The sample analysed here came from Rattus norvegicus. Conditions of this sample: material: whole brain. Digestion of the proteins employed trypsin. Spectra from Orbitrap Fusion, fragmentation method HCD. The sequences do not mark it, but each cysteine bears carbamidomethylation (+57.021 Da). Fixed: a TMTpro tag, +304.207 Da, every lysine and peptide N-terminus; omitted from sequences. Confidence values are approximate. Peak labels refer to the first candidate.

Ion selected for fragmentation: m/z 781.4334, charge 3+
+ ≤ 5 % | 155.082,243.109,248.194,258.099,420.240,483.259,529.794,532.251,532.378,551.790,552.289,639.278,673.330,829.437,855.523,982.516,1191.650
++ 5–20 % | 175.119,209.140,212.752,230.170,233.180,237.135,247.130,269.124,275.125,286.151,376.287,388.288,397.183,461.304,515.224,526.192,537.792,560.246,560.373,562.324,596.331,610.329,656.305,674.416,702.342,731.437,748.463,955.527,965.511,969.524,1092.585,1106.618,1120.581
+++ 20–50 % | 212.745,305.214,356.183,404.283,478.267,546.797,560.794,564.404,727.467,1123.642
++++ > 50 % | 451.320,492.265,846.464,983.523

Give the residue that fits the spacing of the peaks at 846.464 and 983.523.
Delta = 137.059; match: histidine (H) (residue mass 137.059).

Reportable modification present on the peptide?
The answer is no.

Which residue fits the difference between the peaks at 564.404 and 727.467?
They sit 163.063 apart, and that matches tyrosine (Y) (residue mass 163.063).

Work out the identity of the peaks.
- 451.320: y1
- 564.404: y2
- 727.467: y3
- 855.523: y4
- 1123.642: y7
- 562.324: y7^2+
- 404.283: b1
- 461.304: b2
- 560.373: b3
- 674.416: b4
- 731.437: b5
- 846.464: b6
- 983.523: b7
- 492.265: b7^2+
- 1120.581: b8
- 560.794: b8^2+
- 610.329: b9^2+
- 1106.618: y7-NH3
- 829.437: b6-NH3
- 965.511: b7-H2O
- 483.259: b7-H2O^2+
- 551.790: b8-H2O^2+
- 376.287: a1
- 532.378: a3
- 955.527: a7
- 1092.585: a8
- 155.082: int. PG
- 209.140: int. HV-CO
- 237.135: int. HV
- 243.109: int. NQ
- 247.130: int. HH-CO
- 269.124: int. PGN
- 275.125: int. HH
- 397.183: int. PGNQ
- 560.246: int. PGNQY
- 673.330: int. PGNQYL
- 305.214: intact tag
- 552.289: b8-H2O^2+ isotope

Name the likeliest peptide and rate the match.
VGVNGDHHVPGNQYLK
Match probability: 0.99
Alternatives: none in contention